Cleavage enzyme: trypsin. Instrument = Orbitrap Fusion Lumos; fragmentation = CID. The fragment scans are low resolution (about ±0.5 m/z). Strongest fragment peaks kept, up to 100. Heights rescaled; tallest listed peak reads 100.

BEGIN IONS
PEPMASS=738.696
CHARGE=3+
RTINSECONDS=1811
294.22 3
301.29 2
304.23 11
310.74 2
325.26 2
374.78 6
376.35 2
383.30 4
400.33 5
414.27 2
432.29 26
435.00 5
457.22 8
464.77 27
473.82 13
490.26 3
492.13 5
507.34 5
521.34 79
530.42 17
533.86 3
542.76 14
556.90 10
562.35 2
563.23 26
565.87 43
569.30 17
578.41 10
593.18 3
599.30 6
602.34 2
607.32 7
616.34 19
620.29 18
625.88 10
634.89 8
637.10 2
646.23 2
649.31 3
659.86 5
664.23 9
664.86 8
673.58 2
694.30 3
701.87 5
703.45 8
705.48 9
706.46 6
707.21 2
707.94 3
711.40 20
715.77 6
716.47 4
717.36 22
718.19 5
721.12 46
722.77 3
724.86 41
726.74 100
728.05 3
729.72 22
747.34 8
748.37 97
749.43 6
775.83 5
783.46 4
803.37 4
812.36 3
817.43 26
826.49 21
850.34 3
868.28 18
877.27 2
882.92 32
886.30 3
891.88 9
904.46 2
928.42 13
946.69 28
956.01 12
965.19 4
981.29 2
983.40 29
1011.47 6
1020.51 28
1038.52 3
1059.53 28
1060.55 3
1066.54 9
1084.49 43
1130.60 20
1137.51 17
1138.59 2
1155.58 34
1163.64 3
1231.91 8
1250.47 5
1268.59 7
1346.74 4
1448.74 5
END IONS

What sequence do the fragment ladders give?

For precursor m/z 738.696 and charge 3+: neutral mass 2213.066 Da.

We read the y series from the C-terminus, starting from water plus a proton (19.018):
y2 304.23: +285.21 = a gap that could be E + R, or V + W
y3 432.29: +128.06 = Q
y4 563.23: +130.94 = M
y5 664.23: +101.00 = T
y6 721.12: +56.89 = G
y7 868.28: +147.16 = a gap consistent with F, or M(+15.99)
y8 983.40: +115.12 = D
y9 1084.49: +101.09 = T
y10 1155.58: +71.09 = A
y11 1268.59: +113.01 = L/I
Interval from the last y ion to the full peptide (MH+): 945.48 = unidentified residues

b ladder (N-terminus first), start = proton (1.007):
b1 301.29: +300.28 = A with the terminal +229.16
b2 400.33: +99.04 = V
b3 457.22: +56.89 = G
b4 620.29: +163.07 = Y
b5 748.37: +128.08 = Q
b 1059.53: +311.16 = unidentified residues
b 1130.60: +71.07 = A
b 1346.74: +216.14 = a gap that could be D + T, or E + S

From b 748.37, y 1268.59 and the neutral mass: 198.12 = a gap that could be P + T, or V + V

Putting the steps together: [+229.1629]-AVGYQ[gap 198.12]LATD[gap 147.16]GTMQ[gap 285.21]. This is not a full sequence. L = Leu or Ile.

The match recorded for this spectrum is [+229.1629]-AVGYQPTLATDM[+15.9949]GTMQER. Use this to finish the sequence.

198.12: PT, 198.100 by calculation
147.16: M[+15.9949], 147.035 by calculation
285.21: ER, 285.144 by calculation
Its calculated mass is 2213.066 Da, and the precursor gives 2213.066.

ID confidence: 99%
Ions assigned: 304.23 -> y2 +ER; 432.29 -> y3 +Q; 563.23 -> y4 +M; 664.23 -> y5 +T; 721.12 -> y6 +G; 868.28 -> y7 +M[+15.9949]; 983.40 -> y8 +D; 1084.49 -> y9 +T; 542.76 -> y9++; 1155.58 -> y10 +A; 578.41 -> y10++; 1268.59 -> y11 +L; 634.89 -> y11++; 301.29 -> b1 +[+229.1629]-A; 400.33 -> b2 +V; 457.22 -> b3 +G; 620.29 -> b4 +Y; 748.37 -> b5 +Q; 473.82 -> b7++ +PT; 1059.53 -> b8 +L; 530.42 -> b8++; 1130.60 -> b9 +A; 565.87 -> b9++; 616.34 -> b10++ +T; 1346.74 -> b11 +D; 747.34 -> b12++ +M[+15.9949]; 775.83 -> b13++ +G; 826.49 -> b14++ +T; 891.88 -> b15++ +M; 956.01 -> b16++ +Q; 1020.51 -> b17++ +E; 646.23 -> y5-H2O; 850.34 -> y7-H2O; 569.30 -> y10-H2O++; 625.88 -> y11-H2O++; 724.86 -> y13-H2O++; 602.34 -> b4-H2O; 928.42 -> b7-H2O; 556.90 -> b9-H2O++; 664.86 -> b11-H2O++; 882.92 -> b15-H2O++; 817.43 -> b14-H2O++ or a6; 749.43 -> b5 13C; 1060.55 -> b8 13C